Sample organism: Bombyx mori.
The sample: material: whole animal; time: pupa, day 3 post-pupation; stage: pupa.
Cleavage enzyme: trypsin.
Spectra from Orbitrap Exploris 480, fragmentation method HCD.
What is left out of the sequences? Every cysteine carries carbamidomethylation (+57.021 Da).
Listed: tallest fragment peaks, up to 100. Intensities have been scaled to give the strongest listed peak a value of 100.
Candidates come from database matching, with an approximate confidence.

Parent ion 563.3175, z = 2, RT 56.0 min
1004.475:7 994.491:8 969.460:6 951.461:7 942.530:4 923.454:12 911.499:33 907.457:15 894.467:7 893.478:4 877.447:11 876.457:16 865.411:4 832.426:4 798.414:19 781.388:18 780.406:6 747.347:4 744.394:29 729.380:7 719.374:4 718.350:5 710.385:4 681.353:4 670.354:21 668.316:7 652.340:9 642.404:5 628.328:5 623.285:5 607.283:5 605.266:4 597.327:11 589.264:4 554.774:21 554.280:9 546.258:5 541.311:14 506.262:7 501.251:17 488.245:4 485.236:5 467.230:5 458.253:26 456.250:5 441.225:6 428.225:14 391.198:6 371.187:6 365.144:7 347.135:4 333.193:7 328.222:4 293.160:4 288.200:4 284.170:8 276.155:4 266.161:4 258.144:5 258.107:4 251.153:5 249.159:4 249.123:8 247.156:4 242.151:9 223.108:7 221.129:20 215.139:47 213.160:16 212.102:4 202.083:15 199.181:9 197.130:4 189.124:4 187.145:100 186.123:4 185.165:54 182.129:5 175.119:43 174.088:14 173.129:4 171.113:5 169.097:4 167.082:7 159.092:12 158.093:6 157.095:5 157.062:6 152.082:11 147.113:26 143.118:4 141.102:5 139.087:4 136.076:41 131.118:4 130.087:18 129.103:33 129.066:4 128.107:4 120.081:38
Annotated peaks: y1-H2O 129.103, y1-NH3 130.087, y1 147.113, a2 187.145, b2-H2O 197.130, b2 215.139, int. IGS 258.144, y2-H2O 266.161, y2 284.170, b3 328.222, y7-NH3^2 391.198, y4 428.225, y8^2 456.250, y5 541.311, y6-H2O 652.340, y6 670.354, y7-H2O 780.406, y7-NH3 781.388, y7 798.414, y8-H2O 893.478, y8-NH3 894.467, y8 911.499
Potential peptides:
- TLLQEIGSHK: 99%
Modified residues: none
Theoretical neutral mass: 1124.6190 Da
Stretches of unproven order: T1-L2, G7-S8